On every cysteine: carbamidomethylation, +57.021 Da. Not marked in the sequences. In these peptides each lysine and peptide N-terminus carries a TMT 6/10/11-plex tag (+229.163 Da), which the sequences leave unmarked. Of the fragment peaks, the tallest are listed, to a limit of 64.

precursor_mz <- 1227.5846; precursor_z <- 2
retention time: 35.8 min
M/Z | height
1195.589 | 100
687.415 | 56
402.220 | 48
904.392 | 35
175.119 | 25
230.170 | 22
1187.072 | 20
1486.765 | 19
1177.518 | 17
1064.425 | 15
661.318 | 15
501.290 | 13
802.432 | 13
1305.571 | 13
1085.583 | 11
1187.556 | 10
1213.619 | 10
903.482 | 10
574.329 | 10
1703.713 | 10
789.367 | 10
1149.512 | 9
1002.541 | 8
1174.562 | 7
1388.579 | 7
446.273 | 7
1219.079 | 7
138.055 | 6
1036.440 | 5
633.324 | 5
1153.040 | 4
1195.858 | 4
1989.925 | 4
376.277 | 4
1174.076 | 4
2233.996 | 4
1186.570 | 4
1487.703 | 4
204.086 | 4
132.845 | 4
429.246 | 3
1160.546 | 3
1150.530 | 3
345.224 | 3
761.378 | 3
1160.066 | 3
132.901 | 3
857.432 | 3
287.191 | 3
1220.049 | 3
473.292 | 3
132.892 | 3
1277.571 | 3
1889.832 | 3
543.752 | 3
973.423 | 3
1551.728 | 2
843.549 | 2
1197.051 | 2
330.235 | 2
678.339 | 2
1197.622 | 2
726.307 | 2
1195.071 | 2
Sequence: GDVCQDCIQM(ox)VTDIQTAVR
Posterior probability: 0.99
Alternative assignments: none close
Modified residues: oxidation on M10; Monoisotopic mass: 2453.1552 Da; Precursor mass error: -0.2 ppm; Share of listed intensity explained: 72%; From protein: Prosaposin (PSAP, P07602); Specificity: one end was not made by the enzyme; Residues the ladder does not order: A17-V18
Identified fragments: 175.119 = y1, 230.170 = tag ion, 287.191 = b1, 345.224 = y3, 402.220 = b2, 429.246 = y4-NH3, 446.273 = y4, 473.292 = a3, 501.290 = b3, 574.329 = y5, 633.324 = a4, 661.318 = b4, 687.415 = y6, 761.378 = a5, 789.367 = b5, 802.432 = y7, 903.482 = y8, 904.392 = b6, 1002.541 = y9, 1036.440 = a7, 1064.425 = b7, 1177.518 = b8, 1195.589 = precursor-CH4SO 2+, 1219.079 = precursor-NH3 2+, 1277.571 = a9, 1305.571 = b9, 1486.765 = y13-CH4SO

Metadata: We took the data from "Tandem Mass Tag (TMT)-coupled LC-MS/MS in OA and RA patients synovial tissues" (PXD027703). The sample was sourced from Homo sapiens. Experimental condition: run type: fraction series; material: synovial tissue; mixed groups: rheumatoid arthritis pools and osteoarthritis pools; extract: high pH reversed-phase peptide fraction. The peptides come from proteins digested with trypsin. MS/MS on Q Exactive, fragmentation by HCD.